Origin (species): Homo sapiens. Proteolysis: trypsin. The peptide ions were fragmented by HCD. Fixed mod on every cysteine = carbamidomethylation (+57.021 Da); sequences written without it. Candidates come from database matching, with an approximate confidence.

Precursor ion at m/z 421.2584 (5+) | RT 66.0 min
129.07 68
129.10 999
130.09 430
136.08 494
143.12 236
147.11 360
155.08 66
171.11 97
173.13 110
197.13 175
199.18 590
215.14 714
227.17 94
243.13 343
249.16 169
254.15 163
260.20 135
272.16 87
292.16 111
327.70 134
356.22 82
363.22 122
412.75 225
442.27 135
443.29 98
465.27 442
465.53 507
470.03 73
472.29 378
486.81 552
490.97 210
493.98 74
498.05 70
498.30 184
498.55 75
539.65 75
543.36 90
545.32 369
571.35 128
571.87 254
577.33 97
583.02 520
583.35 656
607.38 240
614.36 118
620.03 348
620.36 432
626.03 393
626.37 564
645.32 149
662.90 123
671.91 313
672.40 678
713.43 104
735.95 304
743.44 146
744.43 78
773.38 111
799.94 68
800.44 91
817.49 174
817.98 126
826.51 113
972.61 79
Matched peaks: 147.11 [y1 +K] | 260.20 [y2 +I] | 443.29 [y7++] | 972.61 [y8 +S] | 486.81 [y8++] | 543.36 [y9++ +I] | 571.87 [y10++ +G] | 607.38 [y11++ +A] | 671.91 [y12++ +E] | 735.95 [y13++ +K] | 490.97 [y13+++] | 817.49 [y14++ +Y] | 545.32 [y14+++] | 583.02 [y15+++ +L] | 626.03 [y16+++ +E] | 227.17 [b2 +LI] | 356.22 [b3 +E] | 577.33 [b15+++] | 129.10 [y1-H2O] | 130.09 [y1-NH3] | 662.90 [y12-H2O++] | 743.44 [b6-NH3] | 799.94 [b14-H2O++] | 800.44 [b14-NH3++] | 199.18 [a2] | 129.07 [int(AG)] | 143.12 [int(GI-CO)] | 171.11 [int(GI)] | 215.14 [int(IE-CO)] | 243.13 [int(IE)] | 292.16 [int(YK)] | 498.30 [int(DRIL)] | 136.08 [imm Y] | 583.35 [y15+++ 13C] | 626.37 [y16+++ 13C]
Rank 1: LIELYKEAGISKDRILIK
Probability: 99%
Lower-ranked matches: none
Modifications: none | Chemical formula: C97H168N24O27 | Calculated monoisotopic mass: 2101.2511 Da | Mass error: +2.2 ppm | Share of listed intensity explained: 65% | Backbone bonds with an ion: 13 of 17 | Source protein: Transaldolase (TALDO1, P37837) | Species: Homo sapiens